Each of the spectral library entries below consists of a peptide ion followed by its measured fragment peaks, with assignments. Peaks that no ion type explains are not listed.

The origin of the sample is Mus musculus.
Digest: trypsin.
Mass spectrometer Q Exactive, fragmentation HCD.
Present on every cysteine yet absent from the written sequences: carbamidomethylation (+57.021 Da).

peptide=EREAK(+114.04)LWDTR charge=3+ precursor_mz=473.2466
102.055 6 a1
159.091 15 W immonium
175.119 18 y1
276.167 100 y2
280.627 7 y4-NH3++
364.686 6 b5++
391.194 32 y3
486.233 7 b4
577.273 63 y4
690.357 27 y5
728.370 16 b5
Estimated probability: 0.90

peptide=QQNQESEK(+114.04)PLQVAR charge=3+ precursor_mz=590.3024
175.118 7 y1
183.149 8 PL-CO internal
211.144 2 PL internal
240.097 7 b2-NH3
243.110 4 QN internal
246.156 3 y2
257.125 2 b2
339.201 2 PLQ internal
342.212 18 y6++
345.224 8 y3
354.137 4 b3-NH3
371.167 5 b3
372.187 2 EK(+114.04) internal
459.219 5 SEK(+114.04) internal
463.282 8 y7++
473.283 21 y4
481.215 3 b4-H2O
482.197 8 b4-NH3
586.367 13 y5
610.259 6 b5-H2O
611.244 7 b5-NH3
683.418 100 y6
690.864 2 y11-H2O++
697.287 3 b6-H2O
826.331 6 b7-H2O
925.562 2 y7
Estimated probability: 0.99

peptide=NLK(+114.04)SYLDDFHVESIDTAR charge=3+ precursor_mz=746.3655
175.119 10 y1
200.139 69 a2
223.107 10 y4-NH3++
228.134 13 b2
251.102 9 SY internal
285.133 10 FH internal
330.176 7 y3-NH3
347.203 31 y3
452.262 7 b3-H2O
453.246 15 b3-NH3
462.230 10 y4
470.271 43 b3
514.260 23 y9++
575.317 6 y5
587.796 26 y10++
645.309 11 y11++
662.346 26 y6
670.656 12 y16+++
702.821 18 y12++
708.349 11 y17+++
759.363 26 y13++
773.376 5 y7-H2O
791.388 68 y7
840.896 34 y14++
875.408 12 y15-H2O++
884.411 100 y15++
890.456 62 y8
996.472 6 b16++
1005.480 38 y16++
1027.513 27 y9
1174.576 12 y10
1289.616 7 y11
1404.633 13 y12
Estimated probability: 0.99

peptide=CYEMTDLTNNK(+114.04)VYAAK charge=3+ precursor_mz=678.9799
147.112 16 y1
200.139 4 y2-H2O
217.082 3 TD internal
218.149 24 y2
233.094 12 MT internal
289.186 25 y3
293.111 3 YE internal
296.105 100 a2
324.100 25 b2
330.164 5 TDL internal
348.121 5 MTD internal
452.249 40 y4
453.142 37 b3
551.316 25 y5
561.795 4 y9++
726.375 5 y12++
793.456 6 y6
800.257 16 b6
856.423 4 y14++
907.496 14 y7
1004.520 11 y8-NH3
1021.536 21 y8
1122.585 23 y9
Estimated probability: 0.99